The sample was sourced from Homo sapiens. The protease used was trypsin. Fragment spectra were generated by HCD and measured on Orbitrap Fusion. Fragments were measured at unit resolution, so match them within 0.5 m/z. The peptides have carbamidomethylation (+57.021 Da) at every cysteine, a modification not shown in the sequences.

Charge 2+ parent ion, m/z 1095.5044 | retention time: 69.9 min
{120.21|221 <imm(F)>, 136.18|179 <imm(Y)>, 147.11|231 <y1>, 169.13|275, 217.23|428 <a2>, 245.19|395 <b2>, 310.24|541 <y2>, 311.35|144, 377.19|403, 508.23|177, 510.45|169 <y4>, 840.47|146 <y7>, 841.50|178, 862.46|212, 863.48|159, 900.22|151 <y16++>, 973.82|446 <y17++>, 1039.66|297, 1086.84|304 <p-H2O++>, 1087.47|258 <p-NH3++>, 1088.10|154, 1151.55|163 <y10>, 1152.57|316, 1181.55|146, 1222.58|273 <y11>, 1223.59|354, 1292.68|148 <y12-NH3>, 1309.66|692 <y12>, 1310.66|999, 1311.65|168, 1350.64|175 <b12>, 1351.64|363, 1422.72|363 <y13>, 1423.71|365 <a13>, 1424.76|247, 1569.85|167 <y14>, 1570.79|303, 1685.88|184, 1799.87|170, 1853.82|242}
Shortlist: {"LMFNDFLSASSDTQTSLYK plus a sodium ion in place of a proton (+21.982 Da), site not determined": "high"}
Source protein: Hydroxymethylglutaryl-CoA synthase, mitochondrial (HMGCS2, P54868); Location: 315-333; Organism: Homo sapiens; Precursor neutral mass: 2188.994 Da